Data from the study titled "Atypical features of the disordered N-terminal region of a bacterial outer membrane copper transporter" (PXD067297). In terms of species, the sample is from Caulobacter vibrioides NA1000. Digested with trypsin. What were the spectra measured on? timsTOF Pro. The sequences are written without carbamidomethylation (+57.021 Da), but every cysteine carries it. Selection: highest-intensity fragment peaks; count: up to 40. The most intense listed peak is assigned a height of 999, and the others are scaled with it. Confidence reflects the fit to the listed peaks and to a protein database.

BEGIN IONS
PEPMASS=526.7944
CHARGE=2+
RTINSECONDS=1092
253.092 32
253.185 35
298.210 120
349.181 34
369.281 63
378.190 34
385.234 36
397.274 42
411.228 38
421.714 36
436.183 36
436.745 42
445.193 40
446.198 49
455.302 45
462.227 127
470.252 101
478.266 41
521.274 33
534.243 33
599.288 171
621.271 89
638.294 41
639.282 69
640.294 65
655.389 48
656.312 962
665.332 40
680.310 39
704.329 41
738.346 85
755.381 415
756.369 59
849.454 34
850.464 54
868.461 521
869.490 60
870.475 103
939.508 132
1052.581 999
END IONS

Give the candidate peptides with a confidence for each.
IALVGHNGSGK, very strong

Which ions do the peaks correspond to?
y(5) (462.227), y(6) (599.288), y(7) (656.312), y(8) (755.381), y(8)^2 (378.190), y(9) (868.461), y(10) (939.508), y(10)^2 (470.252), b(3) (298.210), b(4) (397.274), b(9) (849.454), y(7)-H2O (638.294), y(7)-NH3 (639.282), y(8)-NH3 (738.346), y(9)-H2O (850.464), parent (1052.581)

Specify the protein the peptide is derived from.
ABC-type polysaccharide/polyol phosphate transport system, ATPase component (CCNA_00670, A0A0H3C5B4), residues 63 to 73.

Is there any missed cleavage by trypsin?
There are none.

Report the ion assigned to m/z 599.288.
Identity of m/z 599.288: y(6) - the last 6 residues (HNGSGK), charge 1+.

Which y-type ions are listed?
y5, y6, y7, y8, y9 and y10.